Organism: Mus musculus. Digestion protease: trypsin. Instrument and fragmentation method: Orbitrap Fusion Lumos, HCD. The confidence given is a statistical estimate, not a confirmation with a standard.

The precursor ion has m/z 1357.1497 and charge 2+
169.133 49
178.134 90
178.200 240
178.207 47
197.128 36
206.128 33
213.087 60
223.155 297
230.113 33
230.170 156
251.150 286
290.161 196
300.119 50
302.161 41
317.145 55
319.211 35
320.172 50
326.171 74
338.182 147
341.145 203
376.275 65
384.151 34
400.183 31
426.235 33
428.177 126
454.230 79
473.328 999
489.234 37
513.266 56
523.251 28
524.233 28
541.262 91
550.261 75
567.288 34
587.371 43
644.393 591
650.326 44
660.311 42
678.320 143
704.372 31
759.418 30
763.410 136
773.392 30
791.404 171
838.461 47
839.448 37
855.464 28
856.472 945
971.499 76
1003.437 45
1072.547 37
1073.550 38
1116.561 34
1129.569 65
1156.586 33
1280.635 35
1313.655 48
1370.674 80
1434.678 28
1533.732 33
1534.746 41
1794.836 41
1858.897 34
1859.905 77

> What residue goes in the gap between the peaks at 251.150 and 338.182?
A difference of 87.032 is observed; it matches serine (S), residue mass 87.032.

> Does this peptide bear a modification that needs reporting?
Reportable modification: yes; oxidation on M15 and a TMT 6/10/11-plex tag on K23.

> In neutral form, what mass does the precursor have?
2712.285 Da, calculated as (m/z − 1.00728) × 2.

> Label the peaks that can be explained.
y(2) (473.328), y(6) (856.472), y(4) (644.393), a(2) (223.155), b(2) (251.150), int. PDQ (341.145), b(7) (791.404), cleaved tag (230.170), b(3) (338.182), b(6) (678.320), a(7) (763.410), int. SPDQ (428.177), y(12)-CH4SO (1370.674), int. PDQL (454.230), y(7) (971.499), b(5) (550.261), int. PVE (326.171), y(1) (376.275), int. PD (213.087), b(3)-H2O (320.172), int. SPD (300.119), int. PV-CO (169.133), y(11)-CH4SO (1313.655), y(6)-H2O (838.461), a(6) (650.326), y(3) (587.371), b(6)-H2O (660.311), y(13)-CH4SO 13C (1534.746), y(8) 13C (1073.550), int. PVEY (489.234), y(8) (1072.547), y(6)-NH3 (839.448), int. PV (197.128), int. PDGN (384.151), b(10) (1116.561), y(16)-CH4SO (1858.897), y(13)-CH4SO (1533.732), y(5) (759.418), b(7)-H2O (773.392), y(12) (1434.678)

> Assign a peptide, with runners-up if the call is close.
HISPDQLPVEYGGTM[Oxidation]TDPDGNPK[TMT6plex] - firm

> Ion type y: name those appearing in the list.
y1, y2, y3, y4, y5, y6, y7, y8 and y12.